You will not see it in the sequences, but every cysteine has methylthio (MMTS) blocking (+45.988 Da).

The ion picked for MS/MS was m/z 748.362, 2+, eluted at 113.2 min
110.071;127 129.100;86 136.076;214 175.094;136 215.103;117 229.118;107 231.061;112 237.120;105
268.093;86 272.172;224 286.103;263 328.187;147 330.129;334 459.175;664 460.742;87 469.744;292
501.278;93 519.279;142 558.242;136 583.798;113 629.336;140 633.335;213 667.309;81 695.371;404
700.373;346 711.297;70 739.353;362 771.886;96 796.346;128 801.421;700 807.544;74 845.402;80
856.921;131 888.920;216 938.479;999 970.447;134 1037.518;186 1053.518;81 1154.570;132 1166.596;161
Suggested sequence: DDVEVHTAQTQPR
Chance of being right: 99%
Not ruled out: n/a
PTMs: none
Elemental formula: C61H98N20O24
Calculated mass: 1494.7063 Da
Matched intensity: 69%
Cleavages seen: 9 of 12
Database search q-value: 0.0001
Neutral mass: 1494.709 Da
What each peak is:
ion	m/z
y2	272.172
y4	501.278
y5	629.336
y6	700.373
y7	801.421
y8	938.479
y8(2+)	469.744
y9(2+)	519.279
y10	1166.596
y10(2+)	583.798
y11(2+)	633.335
b2	231.061
b3	330.129
b4	459.175
b5	558.242
b7	796.346
y8-H2O(2+)	460.742
p-H2O(2+)	739.353
int. DV	215.103
int. VE	229.118
int. VEV	328.187
Imm-H	110.071

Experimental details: Cleaved with trypsin. Acquisition instrument: LTQ Orbitrap Elite.